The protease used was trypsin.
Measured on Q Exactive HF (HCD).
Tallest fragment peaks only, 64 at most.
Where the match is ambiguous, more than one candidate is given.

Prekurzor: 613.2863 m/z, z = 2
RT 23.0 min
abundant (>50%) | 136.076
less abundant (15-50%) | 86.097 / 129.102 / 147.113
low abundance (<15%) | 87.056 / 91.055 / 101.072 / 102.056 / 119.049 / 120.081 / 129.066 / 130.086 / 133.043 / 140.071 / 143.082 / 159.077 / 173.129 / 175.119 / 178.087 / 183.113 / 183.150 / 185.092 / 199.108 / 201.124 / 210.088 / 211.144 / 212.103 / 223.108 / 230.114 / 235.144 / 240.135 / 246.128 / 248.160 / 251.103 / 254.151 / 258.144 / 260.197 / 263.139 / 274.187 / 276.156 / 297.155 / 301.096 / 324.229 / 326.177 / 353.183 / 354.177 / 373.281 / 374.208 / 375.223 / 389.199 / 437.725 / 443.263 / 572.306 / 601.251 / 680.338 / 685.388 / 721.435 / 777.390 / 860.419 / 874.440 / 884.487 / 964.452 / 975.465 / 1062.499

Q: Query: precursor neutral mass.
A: 1224.558 Da, where the mass equals 2 times (m/z − 1.00728).

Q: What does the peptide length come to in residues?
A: Residue count: 10.

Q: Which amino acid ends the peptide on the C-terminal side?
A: K, that is, lysine.

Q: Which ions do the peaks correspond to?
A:
- 147.113: y1
- 276.156: y2
- 375.223: y3
- 975.465: y8
- 1062.499: y9
- 251.103: b2
- 129.102: y1-H2O
- 130.086: y1-NH3
- 258.144: y2-H2O
- 223.108: a2
- 86.097: imm(L/I)
- 87.056: imm(N)
- 102.056: imm(E)
- 136.076: imm(Y)

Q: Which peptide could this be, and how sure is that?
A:
1. YSDEENLVEK (confidence 99%)

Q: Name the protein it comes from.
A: Allograft inflammatory factor 1 like (AIF1L, A0ABI8APK7), residues 101 to 110.

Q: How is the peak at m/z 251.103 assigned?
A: m/z 251.103 is labelled b2, which refers to the first 2 residues (YS), charge 1+.

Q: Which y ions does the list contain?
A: y1, y2, y3, y8 and y9.